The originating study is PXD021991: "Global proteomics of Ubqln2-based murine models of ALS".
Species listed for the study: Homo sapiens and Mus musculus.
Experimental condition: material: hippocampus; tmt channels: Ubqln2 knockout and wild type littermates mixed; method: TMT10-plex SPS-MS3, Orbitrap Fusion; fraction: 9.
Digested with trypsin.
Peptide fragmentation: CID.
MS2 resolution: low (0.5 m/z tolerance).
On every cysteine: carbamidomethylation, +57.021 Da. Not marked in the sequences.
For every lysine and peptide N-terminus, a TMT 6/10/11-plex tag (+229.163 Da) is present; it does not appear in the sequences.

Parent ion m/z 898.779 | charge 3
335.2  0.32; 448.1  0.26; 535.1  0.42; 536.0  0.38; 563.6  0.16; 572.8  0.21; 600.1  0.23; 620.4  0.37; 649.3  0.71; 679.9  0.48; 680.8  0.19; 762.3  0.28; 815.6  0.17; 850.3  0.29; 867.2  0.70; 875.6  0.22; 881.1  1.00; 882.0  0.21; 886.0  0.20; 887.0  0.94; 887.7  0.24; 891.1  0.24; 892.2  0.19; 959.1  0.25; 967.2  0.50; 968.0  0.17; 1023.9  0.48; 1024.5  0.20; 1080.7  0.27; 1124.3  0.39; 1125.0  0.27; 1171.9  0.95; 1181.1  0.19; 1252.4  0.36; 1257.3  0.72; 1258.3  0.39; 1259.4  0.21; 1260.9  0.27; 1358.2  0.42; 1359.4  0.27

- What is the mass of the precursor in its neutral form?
  2693.315 Da, calculated as (m/z − 1.00728) × 3.

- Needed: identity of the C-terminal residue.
  The residue is arginine (R).

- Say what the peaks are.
  335.2 (y2), 448.1 (y3), 535.1 (y4), 572.8 (b8(2+)), 600.1 (b3), 649.3 (y5), 679.9 (b10(2+)), 762.3 (y6), 891.1 (y7), 967.2 (b15(2+)), 1023.9 (b16(2+)), 1080.7 (b17(2+)), 1124.3 (b18(2+)), 1181.1 (b19(2+)), 1257.3 (b9), 1258.3 (b9+i), 1260.9 (b20(2+))

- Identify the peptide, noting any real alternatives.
  ELQSQQNSITSTQEELNSLCR, probability 0.99

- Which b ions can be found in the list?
  b3, b8, b9, b10, b15, b16, b17, b18, b19 and b20.

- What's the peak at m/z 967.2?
  For m/z 967.2, the assignment is b15(2+): the first 15 residues (ELQSQQNSITSTQEE), charge 2+.

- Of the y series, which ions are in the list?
  y2, y3, y4, y5, y6 and y7.